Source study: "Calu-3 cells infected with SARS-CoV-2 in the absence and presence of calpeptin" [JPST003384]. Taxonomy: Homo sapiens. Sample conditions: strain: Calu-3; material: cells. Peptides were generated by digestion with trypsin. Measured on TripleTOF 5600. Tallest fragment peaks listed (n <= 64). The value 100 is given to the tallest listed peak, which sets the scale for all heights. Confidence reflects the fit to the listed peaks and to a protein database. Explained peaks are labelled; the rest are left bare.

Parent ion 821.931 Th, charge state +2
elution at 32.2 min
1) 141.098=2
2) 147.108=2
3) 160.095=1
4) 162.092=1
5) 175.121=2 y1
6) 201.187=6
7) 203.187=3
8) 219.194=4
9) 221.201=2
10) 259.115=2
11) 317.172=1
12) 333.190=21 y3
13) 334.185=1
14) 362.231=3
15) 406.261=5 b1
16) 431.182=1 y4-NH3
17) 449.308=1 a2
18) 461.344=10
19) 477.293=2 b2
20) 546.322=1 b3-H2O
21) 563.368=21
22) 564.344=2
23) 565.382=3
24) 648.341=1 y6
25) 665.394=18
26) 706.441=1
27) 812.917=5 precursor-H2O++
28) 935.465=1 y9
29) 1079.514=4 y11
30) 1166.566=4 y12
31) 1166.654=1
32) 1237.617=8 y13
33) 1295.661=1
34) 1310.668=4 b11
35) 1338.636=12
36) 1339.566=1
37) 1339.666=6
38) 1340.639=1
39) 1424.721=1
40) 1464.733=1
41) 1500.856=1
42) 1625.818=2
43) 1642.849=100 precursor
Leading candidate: (itraq8)-TASGSSVTSLDGTR (confidence 99%)
Chemical formula: C59[13C]7H115N20[15N]O27; Bond coverage: 7 of 13; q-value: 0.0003; Protein: Protein NDRG1 (NDRG1, Q92597); Protein's organism: Homo sapiens